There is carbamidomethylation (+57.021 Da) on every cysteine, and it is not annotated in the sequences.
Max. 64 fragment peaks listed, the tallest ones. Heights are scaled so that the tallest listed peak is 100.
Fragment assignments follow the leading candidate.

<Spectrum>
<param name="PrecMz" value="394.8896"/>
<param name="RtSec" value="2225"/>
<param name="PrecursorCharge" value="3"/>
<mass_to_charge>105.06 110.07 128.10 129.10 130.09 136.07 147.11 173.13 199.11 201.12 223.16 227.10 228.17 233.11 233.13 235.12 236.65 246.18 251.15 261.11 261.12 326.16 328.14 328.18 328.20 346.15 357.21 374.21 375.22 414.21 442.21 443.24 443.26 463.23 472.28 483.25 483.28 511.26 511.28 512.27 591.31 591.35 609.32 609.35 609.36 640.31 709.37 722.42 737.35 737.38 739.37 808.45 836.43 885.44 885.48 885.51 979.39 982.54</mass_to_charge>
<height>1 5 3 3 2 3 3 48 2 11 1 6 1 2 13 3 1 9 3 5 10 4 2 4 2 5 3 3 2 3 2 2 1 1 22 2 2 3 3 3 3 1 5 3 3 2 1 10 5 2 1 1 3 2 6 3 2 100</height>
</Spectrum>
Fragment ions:
| m/z | ion |
|---|---|
| 147.11 | y1 |
| 246.18 | y2 |
| 375.22 | y3 |
| 472.28 | y4 |
| 236.65 | y4++ |
| 609.35 | y5 |
| 722.42 | y6 |
| 885.48 | y7 |
| 443.24 | y7++ |
| 982.54 | y8 |
| 328.18 | y8+++ |
| 201.12 | b2 |
| 808.45 | b7 |
| 130.09 | y1-NH3 |
| 357.21 | y3-H2O |
| 591.31 | y5-H2O |
| 483.25 | y8-NH3++ |
| 173.13 | a2 |
| 199.11 | internal-PE-CO |
| 227.10 | internal-PE |
| 233.13 | internal-PY-CO |
| 251.15 | internal-IH |
| 261.12 | internal-PY |
| 374.21 | internal-IPY |
| 110.07 | immonium H |
| 136.07 | immonium Y |
Proposed sequence: SIPYIHPEVK 0.99
Mods: none
Formula: C56H87N13O15
Calculated monoisotopic mass: 1181.6445 Da
Precursor error: +2.1 ppm
Explained intensity: 77%
Bonds covered: 8 of 9
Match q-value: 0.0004
Observed mass: 1181.647 Da
Residues the ladder does not order: S1-I2

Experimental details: Digestion protease: trypsin.